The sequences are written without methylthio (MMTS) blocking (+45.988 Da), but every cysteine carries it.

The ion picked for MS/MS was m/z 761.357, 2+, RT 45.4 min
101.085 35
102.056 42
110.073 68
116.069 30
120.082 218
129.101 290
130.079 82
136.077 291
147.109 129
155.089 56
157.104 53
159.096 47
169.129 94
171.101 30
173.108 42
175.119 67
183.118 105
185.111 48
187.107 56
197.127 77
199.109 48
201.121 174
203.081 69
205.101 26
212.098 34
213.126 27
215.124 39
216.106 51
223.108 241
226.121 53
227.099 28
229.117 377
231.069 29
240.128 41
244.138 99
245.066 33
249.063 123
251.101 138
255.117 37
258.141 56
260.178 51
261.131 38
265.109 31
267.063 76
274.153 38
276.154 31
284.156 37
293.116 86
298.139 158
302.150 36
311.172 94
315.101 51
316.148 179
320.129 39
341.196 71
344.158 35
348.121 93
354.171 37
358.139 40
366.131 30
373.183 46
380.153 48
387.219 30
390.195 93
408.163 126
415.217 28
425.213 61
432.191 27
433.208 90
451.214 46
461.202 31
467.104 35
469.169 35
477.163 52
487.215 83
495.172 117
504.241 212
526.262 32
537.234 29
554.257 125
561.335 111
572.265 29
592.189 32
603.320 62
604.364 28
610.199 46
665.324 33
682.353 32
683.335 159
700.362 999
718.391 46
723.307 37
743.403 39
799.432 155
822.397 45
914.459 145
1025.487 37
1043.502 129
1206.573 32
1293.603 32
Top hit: IDSYEDVPVNNEK
Posterior probability: 99%
Modifications: none; Elemental formula: C65H100N16O26; Calculated monoisotopic mass: 1520.6995 Da; Share of listed intensity explained: 58%; Backbone bonds with an ion: 10 of 12; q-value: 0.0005; Neutral mass: 1520.699 Da; Residues the ladder does not order: I1-D2, E12-K13
Peaks accounted for: 700.362 y6 | 229.117 b2 | 136.077 imm(Y) | 129.101 y1-H2O | 223.108 internal SY-CO | 504.241 y4 | 316.148 b3 | 201.121 a2 | 683.335 y6-NH3 | 298.139 b3-H2O | 799.432 y7 | 914.459 y8 | 251.101 internal SY | 1043.502 y9 | 554.257 internal PVNNE | 495.172 internal DSYE | 311.172 internal PVN | 348.121 internal DSY-H2O | 390.195 y3 | 293.116 internal YE | 487.215 y4-NH3 | 197.127 internal VP | 603.320 y5 | 425.213 internal PVNN | 258.141 y2-H2O | 102.056 imm(E) | 358.139 internal NNE | 1025.487 y9-H2O | 1293.603 y11 | 682.353 y6-H2O | 1206.573 y10 | 461.202 b4-H2O | 276.154 y2 | 366.131 internal DSY

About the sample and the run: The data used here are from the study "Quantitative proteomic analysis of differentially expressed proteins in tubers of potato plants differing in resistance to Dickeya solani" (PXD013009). The specimen is from Solanum tuberosum. Experimental condition: material: tuber tissue. Cleavage enzyme: trypsin. The measurements were made on Q Exactive.